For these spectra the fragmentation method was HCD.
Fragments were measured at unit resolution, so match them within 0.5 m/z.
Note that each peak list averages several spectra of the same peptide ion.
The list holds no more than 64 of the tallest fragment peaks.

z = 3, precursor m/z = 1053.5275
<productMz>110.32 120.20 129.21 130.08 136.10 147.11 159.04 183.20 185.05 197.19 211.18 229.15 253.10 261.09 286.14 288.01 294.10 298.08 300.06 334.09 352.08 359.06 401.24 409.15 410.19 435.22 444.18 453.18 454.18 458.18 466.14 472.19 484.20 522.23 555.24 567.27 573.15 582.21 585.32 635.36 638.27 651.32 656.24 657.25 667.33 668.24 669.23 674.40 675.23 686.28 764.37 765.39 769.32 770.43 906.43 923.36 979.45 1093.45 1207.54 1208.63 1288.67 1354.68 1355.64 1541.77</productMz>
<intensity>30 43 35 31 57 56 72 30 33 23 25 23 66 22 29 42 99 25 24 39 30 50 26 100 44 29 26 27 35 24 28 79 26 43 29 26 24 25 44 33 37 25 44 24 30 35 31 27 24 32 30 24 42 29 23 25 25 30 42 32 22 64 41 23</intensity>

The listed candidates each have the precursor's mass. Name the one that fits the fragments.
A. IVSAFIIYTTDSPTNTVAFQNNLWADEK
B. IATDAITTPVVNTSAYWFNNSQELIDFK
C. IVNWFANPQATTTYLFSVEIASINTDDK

Option B: IATDAITTPVVNTSAYWFNNSQELIDFK. b and y ions matched to peaks: 3 for A, 17 for B and 1 for C.

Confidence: near certain
Assignments:
mz,ion
147.11,y1
294.10,y2
409.15,y3
522.23,y4
635.36,y5
764.37,y6
979.45,y8
1093.45,y9
1207.54,y10
1354.68,y11
185.05,b2
286.14,b3
401.24,b4
472.19,b5
585.32,b6
686.28,b7
454.18,b5-H2O
567.27,b6-H2O
769.32,b8-H2O
444.18,a5
120.20,immonium F
136.10,immonium Y
159.04,immonium W
1208.63,y10 isotope
1355.64,y11 isotope